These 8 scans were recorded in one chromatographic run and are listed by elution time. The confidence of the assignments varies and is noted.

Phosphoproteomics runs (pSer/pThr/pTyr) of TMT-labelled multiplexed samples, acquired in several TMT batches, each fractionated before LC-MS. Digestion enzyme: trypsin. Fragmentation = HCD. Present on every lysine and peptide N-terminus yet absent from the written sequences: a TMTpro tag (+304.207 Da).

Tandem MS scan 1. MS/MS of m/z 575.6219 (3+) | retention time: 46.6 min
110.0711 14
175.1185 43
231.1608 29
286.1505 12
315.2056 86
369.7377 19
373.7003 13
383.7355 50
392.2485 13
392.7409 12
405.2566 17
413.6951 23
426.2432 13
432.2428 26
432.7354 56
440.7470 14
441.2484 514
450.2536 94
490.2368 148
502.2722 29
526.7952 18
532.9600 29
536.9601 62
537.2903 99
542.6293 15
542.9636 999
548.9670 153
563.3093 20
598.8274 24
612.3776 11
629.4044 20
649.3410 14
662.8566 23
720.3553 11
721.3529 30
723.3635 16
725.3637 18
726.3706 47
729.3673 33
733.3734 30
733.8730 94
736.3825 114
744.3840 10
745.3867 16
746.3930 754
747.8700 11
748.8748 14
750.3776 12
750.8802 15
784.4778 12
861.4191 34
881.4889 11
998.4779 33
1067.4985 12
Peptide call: RVS[+79.9663]HDPFAQQR - very high
Precursor mass error: -2.4 ppm
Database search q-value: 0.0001
Observed mass: 1723.844 Da
Fragment matches:
110.0711 14 imm H
175.1185 43 y1
231.1608 29 b1(2+)
286.1505 12 y2-NH3
315.2056 86 b3-H3PO4(2+)
369.7377 19 unknown
373.7003 13 y6(2+)
383.7355 50 b4-H3PO4(2+)
392.2485 13 unknown
392.7409 12 unknown
405.2566 17 unknown
413.6951 23 unknown
426.2432 13 unknown
432.2428 26 unknown
432.7354 56 unknown
440.7470 14 unknown
441.2484 514 b5-H3PO4(2+)
450.2536 94 unknown
490.2368 148 b5(2+)
502.2722 29 y4
526.7952 18 unknown
532.9600 29 unknown
536.9601 62 unknown
537.2903 99 unknown
542.6293 15 unknown
542.9636 999 p-H3PO4(3+)
548.9670 153 unknown
563.3093 20 b7-H3PO4(2+)
598.8274 24 b8-H3PO4(2+)
612.3776 11 unknown
629.4044 20 b3-H3PO4
649.3410 14 y5
662.8566 23 b9-H3PO4(2+)
720.3553 11 unknown
721.3529 30 unknown
723.3635 16 unknown
725.3637 18 unknown
726.3706 47 unknown
729.3673 33 y6-NH3
733.3734 30 unknown
733.8730 94 unknown
736.3825 114 unknown
744.3840 10 unknown
745.3867 16 unknown
746.3930 754 y6
747.8700 11 unknown
748.8748 14 unknown
750.3776 12 unknown
750.8802 15 unknown
784.4778 12 unknown
861.4191 34 y7
881.4889 11 b5-H3PO4
998.4779 33 y8
1067.4985 12 y9-H3PO4

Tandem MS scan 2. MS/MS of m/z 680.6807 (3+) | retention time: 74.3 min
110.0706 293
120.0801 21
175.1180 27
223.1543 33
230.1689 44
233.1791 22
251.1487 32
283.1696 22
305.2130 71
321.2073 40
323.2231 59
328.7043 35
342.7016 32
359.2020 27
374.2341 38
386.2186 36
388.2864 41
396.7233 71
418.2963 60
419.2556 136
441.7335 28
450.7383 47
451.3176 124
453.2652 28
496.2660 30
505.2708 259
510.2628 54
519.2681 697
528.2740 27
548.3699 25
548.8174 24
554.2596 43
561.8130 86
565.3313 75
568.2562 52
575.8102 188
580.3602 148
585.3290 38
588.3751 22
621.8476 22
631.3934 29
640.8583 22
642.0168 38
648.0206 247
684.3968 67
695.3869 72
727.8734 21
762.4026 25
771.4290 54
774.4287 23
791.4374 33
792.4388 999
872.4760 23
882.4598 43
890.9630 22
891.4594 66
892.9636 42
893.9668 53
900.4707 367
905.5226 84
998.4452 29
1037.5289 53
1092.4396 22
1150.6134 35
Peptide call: NPS[+79.9663]VSEHLPDEK - high or NPSVS[+79.9663]EHLPDEK - very low
Localization is not certain.
Precursor mass error: -0.9 ppm
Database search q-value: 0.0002
Observed mass: 2039.020 Da
Fragment matches, assuming the first:
110.0706 293 imm H
120.0801 21 unknown
175.1180 27 unknown
223.1543 33 internal-HL-CO
230.1689 44 unknown
233.1791 22 unknown
251.1487 32 internal-HL
283.1696 22 unknown
305.2130 71 cleaved tag
321.2073 40 unknown
323.2231 59 unknown
328.7043 35 unknown
342.7016 32 unknown
359.2020 27 unknown
374.2341 38 unknown
386.2186 36 unknown
388.2864 41 unknown
396.7233 71 y4(2+)
418.2963 60 unknown
419.2556 136 b1
441.7335 28 unknown
450.7383 47 unknown
451.3176 124 y1
453.2652 28 y5(2+)
496.2660 30 unknown
505.2708 259 unknown
510.2628 54 unknown
519.2681 697 b7-H3PO4(2+)
528.2740 27 unknown
548.3699 25 unknown
548.8174 24 unknown
554.2596 43 unknown
561.8130 86 unknown
565.3313 75 unknown
568.2562 52 b7(2+)
575.8102 188 b8-H3PO4(2+)
580.3602 148 y2
585.3290 38 b3-H3PO4
588.3751 22 unknown
621.8476 22 unknown
631.3934 29 unknown
640.8583 22 unknown
642.0168 38 unknown
648.0206 247 p-H3PO4(3+)
684.3968 67 b4-H3PO4
695.3869 72 y3
727.8734 21 unknown
762.4026 25 y11-H3PO4(2+)
771.4290 54 b5-H3PO4
774.4287 23 y4-H2O
791.4374 33 unknown
792.4388 999 y4
872.4760 23 unknown
882.4598 43 unknown
890.9630 22 unknown
891.4594 66 unknown
892.9636 42 unknown
893.9668 53 unknown
900.4707 367 b6-H3PO4
905.5226 84 y5
998.4452 29 b6
1037.5289 53 b7-H3PO4
1092.4396 22 unknown
1150.6134 35 b8-H3PO4

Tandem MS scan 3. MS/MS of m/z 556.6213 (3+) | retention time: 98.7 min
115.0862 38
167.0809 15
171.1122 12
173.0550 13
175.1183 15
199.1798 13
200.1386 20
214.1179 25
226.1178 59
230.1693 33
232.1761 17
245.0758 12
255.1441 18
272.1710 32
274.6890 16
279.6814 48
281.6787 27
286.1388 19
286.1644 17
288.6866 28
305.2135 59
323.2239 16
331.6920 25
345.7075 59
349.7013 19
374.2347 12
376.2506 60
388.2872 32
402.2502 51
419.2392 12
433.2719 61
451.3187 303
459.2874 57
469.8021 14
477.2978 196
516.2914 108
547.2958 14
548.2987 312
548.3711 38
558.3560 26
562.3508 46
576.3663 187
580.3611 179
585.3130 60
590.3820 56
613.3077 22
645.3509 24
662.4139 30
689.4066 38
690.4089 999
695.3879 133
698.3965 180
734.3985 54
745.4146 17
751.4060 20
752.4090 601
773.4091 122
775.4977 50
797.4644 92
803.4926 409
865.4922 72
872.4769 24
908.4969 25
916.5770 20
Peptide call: QDPQVLS[+79.9663]PFPR - very high
Precursor mass error: +1.0 ppm
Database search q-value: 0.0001
Observed mass: 1666.842 Da
Fragment matches:
115.0862 38 unknown
167.0809 15 unknown
171.1122 12 unknown
173.0550 13 unknown
175.1183 15 y1
199.1798 13 unknown
200.1386 20 unknown
214.1179 25 unknown
226.1178 59 unknown
230.1693 33 unknown
232.1761 17 unknown
245.0758 12 unknown
255.1441 18 y2-NH3
272.1710 32 y2
274.6890 16 unknown
279.6814 48 unknown
281.6787 27 unknown
286.1388 19 unknown
286.1644 17 unknown
288.6866 28 unknown
305.2135 59 cleaved tag
323.2239 16 unknown
331.6920 25 unknown
345.7075 59 unknown
349.7013 19 y6-H3PO4(2+)
374.2347 12 unknown
376.2506 60 unknown
388.2872 32 unknown
402.2502 51 unknown
419.2392 12 y3
433.2719 61 b1
451.3187 303 unknown
459.2874 57 unknown
469.8021 14 unknown
477.2978 196 unknown
516.2914 108 y4
547.2958 14 unknown
548.2987 312 b2
548.3711 38 unknown
558.3560 26 unknown
562.3508 46 unknown
576.3663 187 unknown
580.3611 179 unknown
585.3130 60 y5-H3PO4
590.3820 56 unknown
613.3077 22 unknown
645.3509 24 b3
662.4139 30 unknown
689.4066 38 unknown
690.4089 999 unknown
695.3879 133 unknown
698.3965 180 y6-H3PO4
734.3985 54 unknown
745.4146 17 a4
751.4060 20 unknown
752.4090 601 unknown
773.4091 122 b4
775.4977 50 unknown
797.4644 92 y7-H3PO4
803.4926 409 unknown
865.4922 72 unknown
872.4769 24 b5
908.4969 25 unknown
916.5770 20 unknown

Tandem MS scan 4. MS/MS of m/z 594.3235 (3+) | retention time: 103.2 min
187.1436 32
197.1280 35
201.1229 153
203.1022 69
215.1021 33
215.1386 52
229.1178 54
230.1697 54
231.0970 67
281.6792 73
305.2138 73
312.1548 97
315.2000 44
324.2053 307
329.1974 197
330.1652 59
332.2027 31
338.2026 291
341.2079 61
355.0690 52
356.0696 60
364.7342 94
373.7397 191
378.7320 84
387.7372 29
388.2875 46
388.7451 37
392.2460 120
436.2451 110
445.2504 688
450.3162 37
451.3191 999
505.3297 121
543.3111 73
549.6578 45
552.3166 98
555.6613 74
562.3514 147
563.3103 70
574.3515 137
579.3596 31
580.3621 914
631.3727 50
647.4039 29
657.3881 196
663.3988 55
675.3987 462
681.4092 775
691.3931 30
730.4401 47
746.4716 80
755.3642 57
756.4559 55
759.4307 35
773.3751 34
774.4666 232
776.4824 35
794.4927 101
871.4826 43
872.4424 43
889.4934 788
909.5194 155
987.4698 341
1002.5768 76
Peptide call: SIS[+79.9663]TVDLTEK - high
Precursor mass error: -1.7 ppm
Observed mass: 1779.949 Da
Fragment matches:
187.1436 32 internal-LT-CO
197.1280 35 internal-LT-H2O
201.1229 153 internal-TV
203.1022 69 internal-TE-CO
215.1021 33 internal-VD
215.1386 52 internal-LT
229.1178 54 internal-DL
230.1697 54 unknown
231.0970 67 internal-TE
281.6792 73 y2-H2O(2+)
305.2138 73 cleaved tag
312.1548 97 internal-DLT-H2O
315.2000 44 unknown
324.2053 307 unknown
329.1974 197 unknown
330.1652 59 internal-DLT
332.2027 31 y3-H2O(2+)
338.2026 291 unknown
341.2079 61 y3(2+)
355.0690 52 unknown
356.0696 60 unknown
364.7342 94 unknown
373.7397 191 unknown
378.7320 84 unknown
387.7372 29 unknown
388.2875 46 unknown
388.7451 37 y4-H2O(2+)
392.2460 120 b1
436.2451 110 unknown
445.2504 688 unknown
450.3162 37 unknown
451.3191 999 y1
505.3297 121 b2
543.3111 73 unknown
549.6578 45 unknown
552.3166 98 unknown
555.6613 74 unknown
562.3514 147 y2-H2O
563.3103 70 unknown
574.3515 137 b3-H3PO4
579.3596 31 unknown
580.3621 914 y2
631.3727 50 unknown
647.4039 29 unknown
657.3881 196 unknown
663.3988 55 y3-H2O
675.3987 462 b4-H3PO4
681.4092 775 y3
691.3931 30 unknown
730.4401 47 unknown
746.4716 80 unknown
755.3642 57 b4-H2O
756.4559 55 unknown
759.4307 35 unknown
773.3751 34 b4
774.4666 232 b5-H3PO4
776.4824 35 y4-H2O
794.4927 101 y4
871.4826 43 unknown
872.4424 43 b5
889.4934 788 b6-H3PO4
909.5194 155 y5
987.4698 341 b6
1002.5768 76 b7-H3PO4

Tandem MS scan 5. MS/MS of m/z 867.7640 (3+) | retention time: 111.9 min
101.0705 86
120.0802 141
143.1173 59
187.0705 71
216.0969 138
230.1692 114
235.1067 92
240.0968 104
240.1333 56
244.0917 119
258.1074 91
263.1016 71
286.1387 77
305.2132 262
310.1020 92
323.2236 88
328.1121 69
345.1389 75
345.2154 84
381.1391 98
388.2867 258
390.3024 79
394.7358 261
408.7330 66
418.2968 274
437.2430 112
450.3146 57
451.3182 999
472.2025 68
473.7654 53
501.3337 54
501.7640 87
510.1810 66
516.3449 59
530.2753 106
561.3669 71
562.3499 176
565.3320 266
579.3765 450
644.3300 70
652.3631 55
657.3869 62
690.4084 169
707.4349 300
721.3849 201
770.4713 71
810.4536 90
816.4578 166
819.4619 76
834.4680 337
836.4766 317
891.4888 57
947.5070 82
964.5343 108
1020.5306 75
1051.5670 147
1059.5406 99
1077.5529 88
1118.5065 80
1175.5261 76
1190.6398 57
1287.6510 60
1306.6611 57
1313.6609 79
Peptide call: IM[+15.9949]SS[+79.9663]IGEGIDFSQEQQK - high
Precursor mass error: +0.4 ppm
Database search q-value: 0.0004
Observed mass: 2600.270 Da
Fragment matches:
101.0705 86 imm Q
120.0802 141 imm F
143.1173 59 unknown
187.0705 71 internal-GE
216.0969 138 internal-SQ
230.1692 114 unknown
235.1067 92 internal-FS
240.0968 104 internal-QE-H2O
240.1333 56 unknown
244.0917 119 internal-GEG
258.1074 91 internal-QE
263.1016 71 internal-DF
286.1387 77 internal-GID
305.2132 262 cleaved tag
310.1020 92 unknown
323.2236 88 unknown
328.1121 69 unknown
345.1389 75 internal-SQE
345.2154 84 unknown
381.1391 98 unknown
388.2867 258 unknown
390.3024 79 a1
394.7358 261 unknown
408.7330 66 unknown
418.2968 274 b1
437.2430 112 unknown
450.3146 57 unknown
451.3182 999 y1
472.2025 68 unknown
473.7654 53 y5-H2O(2+)
501.3337 54 b2-CH4SO
501.7640 87 unknown
510.1810 66 unknown
516.3449 59 unknown
530.2753 106 unknown
561.3669 71 y2-H2O
562.3499 176 y2-NH3
565.3320 266 b2
579.3765 450 y2
644.3300 70 unknown
652.3631 55 b3
657.3869 62 unknown
690.4084 169 y3-NH3
707.4349 300 y3
721.3849 201 b4-H3PO4
770.4713 71 unknown
810.4536 90 unknown
816.4578 166 unknown
819.4619 76 unknown
834.4680 337 b5-H3PO4
836.4766 317 y4
891.4888 57 b6-H3PO4
947.5070 82 y5-NH3
964.5343 108 y5
1020.5306 75 b7-H3PO4
1051.5670 147 y6
1059.5406 99 unknown
1077.5529 88 b8-H3PO4
1118.5065 80 b7
1175.5261 76 b8
1190.6398 57 b9-H3PO4
1287.6510 60 unknown
1306.6611 57 unknown
1313.6609 79 y8

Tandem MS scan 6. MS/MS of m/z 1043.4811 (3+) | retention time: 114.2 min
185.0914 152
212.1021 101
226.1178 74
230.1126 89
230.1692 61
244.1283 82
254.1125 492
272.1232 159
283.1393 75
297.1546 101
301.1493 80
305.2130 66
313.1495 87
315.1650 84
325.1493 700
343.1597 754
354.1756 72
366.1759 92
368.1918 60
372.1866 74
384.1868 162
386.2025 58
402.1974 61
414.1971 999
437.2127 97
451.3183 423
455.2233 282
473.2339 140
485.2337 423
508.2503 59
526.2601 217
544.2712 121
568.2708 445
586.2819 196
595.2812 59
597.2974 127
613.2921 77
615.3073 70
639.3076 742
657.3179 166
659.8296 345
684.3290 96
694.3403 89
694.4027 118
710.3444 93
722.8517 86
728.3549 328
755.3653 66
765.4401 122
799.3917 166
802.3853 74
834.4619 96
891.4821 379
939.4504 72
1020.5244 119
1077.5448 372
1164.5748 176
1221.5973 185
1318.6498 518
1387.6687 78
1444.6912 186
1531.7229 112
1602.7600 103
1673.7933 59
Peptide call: no confident match
Observed mass: 3127.421 Da

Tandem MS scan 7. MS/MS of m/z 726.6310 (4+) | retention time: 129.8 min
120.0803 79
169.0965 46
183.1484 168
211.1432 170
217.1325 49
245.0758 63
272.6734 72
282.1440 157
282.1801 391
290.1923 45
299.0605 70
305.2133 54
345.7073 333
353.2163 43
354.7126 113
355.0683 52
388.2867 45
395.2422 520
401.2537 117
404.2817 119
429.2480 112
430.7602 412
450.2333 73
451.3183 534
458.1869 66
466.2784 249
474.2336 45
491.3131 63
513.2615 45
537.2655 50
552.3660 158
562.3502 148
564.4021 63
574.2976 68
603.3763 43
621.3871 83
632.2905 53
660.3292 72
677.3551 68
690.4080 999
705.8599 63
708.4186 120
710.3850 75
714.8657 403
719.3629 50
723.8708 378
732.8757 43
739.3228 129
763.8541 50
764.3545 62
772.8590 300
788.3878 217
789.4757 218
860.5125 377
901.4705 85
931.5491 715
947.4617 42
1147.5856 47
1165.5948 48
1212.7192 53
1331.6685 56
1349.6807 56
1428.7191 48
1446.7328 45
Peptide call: VSAQVAAPLAFPPSPASSDSS[+79.9663]TK - high
Precursor mass error: -0.9 ppm
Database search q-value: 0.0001
Observed mass: 2902.495 Da
Fragment matches:
120.0803 79 imm F
169.0965 46 internal-AP
183.1484 168 internal-PL-CO
211.1432 170 internal-PL
217.1325 49 unknown
245.0758 63 unknown
272.6734 72 unknown
282.1440 157 internal-PPS
282.1801 391 internal-APL
290.1923 45 unknown
299.0605 70 unknown
305.2133 54 cleaved tag
345.7073 333 unknown
353.2163 43 internal-AAPL
354.7126 113 y4-H3PO4(2+)
355.0683 52 unknown
388.2867 45 unknown
395.2422 520 unknown
401.2537 117 unknown
404.2817 119 b1
429.2480 112 internal-PLAF
430.7602 412 unknown
450.2333 73 internal-PPSPA
451.3183 534 y1
458.1869 66 internal-PASSD
466.2784 249 unknown
474.2336 45 unknown
491.3131 63 b2
513.2615 45 unknown
537.2655 50 internal-PPSPAS
552.3660 158 y2
562.3502 148 b3
564.4021 63 unknown
574.2976 68 unknown
603.3763 43 unknown
621.3871 83 y3-H3PO4
632.2905 53 y9(2+)
660.3292 72 unknown
677.3551 68 unknown
690.4080 999 b4
705.8599 63 unknown
708.4186 120 y4-H3PO4
710.3850 75 unknown
714.8657 403 unknown
719.3629 50 y3
723.8708 378 y12-H3PO4(2+)
732.8757 43 unknown
739.3228 129 unknown
763.8541 50 y12-H2O(2+)
764.3545 62 y12-H2O(2+) isotope
772.8590 300 y12(2+)
788.3878 217 y4-H2O
789.4757 218 b5
860.5125 377 b6
901.4705 85 unknown
931.5491 715 b7
947.4617 42 unknown
1147.5856 47 unknown
1165.5948 48 y9-H3PO4
1212.7192 53 b10
1331.6685 56 unknown
1349.6807 56 y11-H3PO4
1428.7191 48 unknown
1446.7328 45 y12-H3PO4

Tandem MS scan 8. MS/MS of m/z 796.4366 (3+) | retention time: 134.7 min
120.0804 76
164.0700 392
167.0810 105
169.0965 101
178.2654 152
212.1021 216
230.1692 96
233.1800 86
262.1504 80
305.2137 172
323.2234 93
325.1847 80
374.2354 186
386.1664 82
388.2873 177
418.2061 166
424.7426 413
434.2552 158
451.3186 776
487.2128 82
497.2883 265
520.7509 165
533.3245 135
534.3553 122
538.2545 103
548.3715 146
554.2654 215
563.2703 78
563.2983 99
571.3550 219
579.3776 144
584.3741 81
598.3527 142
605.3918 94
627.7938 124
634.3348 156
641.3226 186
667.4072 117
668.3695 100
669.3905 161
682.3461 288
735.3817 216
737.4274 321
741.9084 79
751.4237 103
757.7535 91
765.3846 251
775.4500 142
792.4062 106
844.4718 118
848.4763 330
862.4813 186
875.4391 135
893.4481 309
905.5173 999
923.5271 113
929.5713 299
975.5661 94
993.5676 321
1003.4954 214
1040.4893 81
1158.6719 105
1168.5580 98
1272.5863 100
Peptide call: S[+79.9663]PLTQEQLIPNLAM[+15.9949]K - very high
Precursor mass error: +2.2 ppm
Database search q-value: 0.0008
Observed mass: 2386.288 Da
Fragment matches:
120.0804 76 unknown
164.0700 392 unknown
167.0810 105 unknown
169.0965 101 unknown
178.2654 152 unknown
212.1021 216 unknown
230.1692 96 unknown
233.1800 86 unknown
262.1504 80 unknown
305.2137 172 cleaved tag
323.2234 93 unknown
325.1847 80 internal-IPN
374.2354 186 unknown
386.1664 82 internal-QEQ
388.2873 177 unknown
418.2061 166 unknown
424.7426 413 unknown
434.2552 158 unknown
451.3186 776 y1
487.2128 82 internal-TQEQ
497.2883 265 y6(2+)
520.7509 165 unknown
533.3245 135 unknown
534.3553 122 y2-CH4SO
538.2545 103 unknown
548.3715 146 unknown
554.2654 215 unknown
563.2703 78 unknown
563.2983 99 unknown
571.3550 219 unknown
579.3776 144 unknown
584.3741 81 b3-H3PO4
598.3527 142 y2
605.3918 94 y3-CH4SO
627.7938 124 unknown
634.3348 156 unknown
641.3226 186 unknown
667.4072 117 unknown
668.3695 100 unknown
669.3905 161 y3
682.3461 288 b3
735.3817 216 unknown
737.4274 321 unknown
741.9084 79 unknown
751.4237 103 unknown
757.7535 91 unknown
765.3846 251 b4-H2O
775.4500 142 unknown
792.4062 106 unknown
844.4718 118 y12-H2O(2+)
848.4763 330 unknown
862.4813 186 unknown
875.4391 135 unknown
893.4481 309 b5-H2O
905.5173 999 unknown
923.5271 113 unknown
929.5713 299 y6-CH4SO
975.5661 94 unknown
993.5676 321 y6
1003.4954 214 unknown
1040.4893 81 b6
1158.6719 105 unknown
1168.5580 98 b7
1272.5863 100 unknown